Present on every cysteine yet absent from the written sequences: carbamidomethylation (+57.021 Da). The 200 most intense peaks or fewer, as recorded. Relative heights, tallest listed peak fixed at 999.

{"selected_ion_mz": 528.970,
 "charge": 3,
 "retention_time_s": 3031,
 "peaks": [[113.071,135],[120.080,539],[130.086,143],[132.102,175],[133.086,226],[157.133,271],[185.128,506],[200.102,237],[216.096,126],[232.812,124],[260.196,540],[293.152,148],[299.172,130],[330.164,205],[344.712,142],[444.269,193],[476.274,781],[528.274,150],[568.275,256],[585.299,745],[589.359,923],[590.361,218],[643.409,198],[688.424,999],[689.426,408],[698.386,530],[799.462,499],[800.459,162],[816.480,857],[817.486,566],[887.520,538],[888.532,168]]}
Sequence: LASQANIAQVLSELK, very strong, 99%
Molecular formula: C69H121N19O23; Explained intensity: 84%; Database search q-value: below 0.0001; Precursor neutral mass: 1583.888 Da; Order not fixed by the main ion series: L1-A2, S3-N6, S12-E13, L14-K15
Fragment ions:
| m/z | ion |
|---|---|
| 260.196 | y2 |
| 476.274 | y4 |
| 589.359 | y5 |
| 688.424 | y6 |
| 344.712 | y6^2 |
| 816.480 | y7 |
| 887.520 | y8 |
| 444.269 | y8^2 |
| 185.128 | b2 |
| 585.299 | b6 |
| 698.386 | b7 |
| 130.086 | y1-NH3 |
| 799.462 | y7-NH3 |
| 568.275 | b6-NH3 |
| 157.133 | a2 |
| 200.102 | int QA |
| 216.096 | int SQ |
| 299.172 | int ANI |
| 330.164 | int LSE |
| 590.361 | y5 M+1 |
| 689.426 | y6 M+1 |
| 800.459 | y7-NH3 M+1 |
| 817.486 | y7 M+1 |

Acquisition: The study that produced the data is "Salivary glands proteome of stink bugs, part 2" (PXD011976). Sample origin: Nezara viridula. Sample conditions: material: salivary glands; sex and stage: mature female; extract: soluble protein extract, trypsin digest. The digesting enzyme was trypsin. Data acquired on Q Exactive Plus.